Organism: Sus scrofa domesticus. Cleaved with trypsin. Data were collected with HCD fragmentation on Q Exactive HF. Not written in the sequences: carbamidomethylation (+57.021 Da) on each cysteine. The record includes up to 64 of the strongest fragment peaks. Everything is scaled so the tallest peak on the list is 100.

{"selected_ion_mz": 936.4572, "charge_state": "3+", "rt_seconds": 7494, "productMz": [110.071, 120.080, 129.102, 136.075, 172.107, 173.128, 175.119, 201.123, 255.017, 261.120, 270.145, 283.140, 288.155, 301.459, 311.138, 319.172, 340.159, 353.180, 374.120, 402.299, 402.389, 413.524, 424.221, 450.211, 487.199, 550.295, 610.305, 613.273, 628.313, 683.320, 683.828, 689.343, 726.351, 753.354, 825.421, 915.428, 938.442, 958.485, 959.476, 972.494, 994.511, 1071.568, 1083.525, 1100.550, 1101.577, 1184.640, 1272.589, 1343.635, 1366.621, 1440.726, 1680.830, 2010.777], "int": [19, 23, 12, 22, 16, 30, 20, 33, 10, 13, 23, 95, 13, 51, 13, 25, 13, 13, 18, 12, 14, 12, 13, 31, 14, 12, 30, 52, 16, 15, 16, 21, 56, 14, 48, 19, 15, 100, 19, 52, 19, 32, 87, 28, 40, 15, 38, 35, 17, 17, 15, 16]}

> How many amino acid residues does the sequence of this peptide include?
The peptide has 25 residues.

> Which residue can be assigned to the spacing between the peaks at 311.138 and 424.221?
A gap of 113.083 fits leucine or isoleucine (L/I), residue mass 113.084.

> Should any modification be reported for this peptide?
No reportable modification.

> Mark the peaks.
- immonium H, 110.071
- immonium F, 120.080
- immonium Y, 136.075
- y1, 175.119
- a2, 283.140
- b2, 311.138
- y3, 319.172
- b3, 424.221
- y4, 450.211
- internal PAPGQV, 550.295
- b11-H2O²⁺, 610.305
- y5, 613.273
- b12²⁺, 683.320
- b12²⁺ isotope, 683.828
- b5, 689.343
- y6, 726.351
- y7, 825.421
- b7, 915.428
- y18-NH3²⁺, 938.442
- y8, 972.494
- b9, 1083.525
- y9, 1100.550
- y11, 1272.589
- y12, 1343.635

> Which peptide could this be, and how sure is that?
  FYLQHPEPAPGQVAGDQFVLYMGSR	99%